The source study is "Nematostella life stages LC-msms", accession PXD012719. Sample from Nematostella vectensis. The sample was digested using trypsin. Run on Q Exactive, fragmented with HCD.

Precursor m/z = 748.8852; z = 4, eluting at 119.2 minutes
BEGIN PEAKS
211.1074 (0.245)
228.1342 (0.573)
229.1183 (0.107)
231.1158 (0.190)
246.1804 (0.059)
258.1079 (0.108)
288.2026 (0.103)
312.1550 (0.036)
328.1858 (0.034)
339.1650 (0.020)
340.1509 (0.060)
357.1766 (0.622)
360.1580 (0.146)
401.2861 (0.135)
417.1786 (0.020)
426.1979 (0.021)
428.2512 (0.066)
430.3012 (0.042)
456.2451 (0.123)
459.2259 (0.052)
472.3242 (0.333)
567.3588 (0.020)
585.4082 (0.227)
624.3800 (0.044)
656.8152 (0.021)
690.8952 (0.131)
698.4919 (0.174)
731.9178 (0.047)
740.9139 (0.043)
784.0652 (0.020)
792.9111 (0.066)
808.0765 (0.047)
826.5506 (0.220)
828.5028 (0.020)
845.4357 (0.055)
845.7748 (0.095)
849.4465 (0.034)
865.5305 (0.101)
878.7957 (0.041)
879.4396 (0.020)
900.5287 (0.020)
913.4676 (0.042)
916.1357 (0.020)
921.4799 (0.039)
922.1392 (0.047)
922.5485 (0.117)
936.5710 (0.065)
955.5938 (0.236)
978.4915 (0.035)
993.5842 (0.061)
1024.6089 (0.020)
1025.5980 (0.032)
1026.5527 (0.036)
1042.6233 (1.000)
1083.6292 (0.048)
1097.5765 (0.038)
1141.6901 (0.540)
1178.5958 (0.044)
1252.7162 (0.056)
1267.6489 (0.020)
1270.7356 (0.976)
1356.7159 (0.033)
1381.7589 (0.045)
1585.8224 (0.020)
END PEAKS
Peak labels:
231.1158: b2
360.1580: b3
922.5485: y8
865.5305: y7
845.7748: y23+++ iso1
792.9111: y14++
993.5842: y9
246.1804: y2
845.4357: y23+++
459.2259: b4
624.3800: y5
430.3012: y4
921.4799: y25+++
1356.7159: y12
784.0652: y21+++
1267.6489: y23++
ID: MVEVLAEEAHVVTPMSEFAGQIH(+57.02)AIVK, probability 30% / MVEVLAEEAHVVTPMSE(+57.02)FAGQIHAIVK, probability 5% / anything else, probability 65%
The site of the modification is ambiguous.
Measured neutral mass: 2991.512 Da